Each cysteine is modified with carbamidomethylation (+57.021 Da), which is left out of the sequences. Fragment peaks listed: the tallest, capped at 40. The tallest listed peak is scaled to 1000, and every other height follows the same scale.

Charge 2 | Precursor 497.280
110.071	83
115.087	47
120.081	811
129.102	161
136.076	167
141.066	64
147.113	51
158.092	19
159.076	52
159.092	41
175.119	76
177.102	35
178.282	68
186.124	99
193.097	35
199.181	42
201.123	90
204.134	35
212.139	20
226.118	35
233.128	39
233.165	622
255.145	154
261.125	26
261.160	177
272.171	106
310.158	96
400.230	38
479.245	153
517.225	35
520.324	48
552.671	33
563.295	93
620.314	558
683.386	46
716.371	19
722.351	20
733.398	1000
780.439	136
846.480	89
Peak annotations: y1 175.119, y2 272.171, y3 400.230, y4 563.295, y5 620.314, y6 733.398, y7 846.480, b2 261.160, y1-NH3 158.092, y2-NH3 255.145, y6-NH3 716.371, a2 233.165, int(QP) 226.118, immonium F 120.081, immonium Y 136.076
Leading candidate: FLLGYQPR [99%]
Mods: none
Formula: C48H72N12O11
Share of listed intensity explained: 72%
Precursor neutral mass: 992.545 Da
Residues the ladder does not order: none

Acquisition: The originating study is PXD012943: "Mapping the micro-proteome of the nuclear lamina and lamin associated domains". The sample was obtained from Mus musculus. Digestion enzyme: trypsin. Instrument: LTQ Orbitrap (fragmentation by HCD).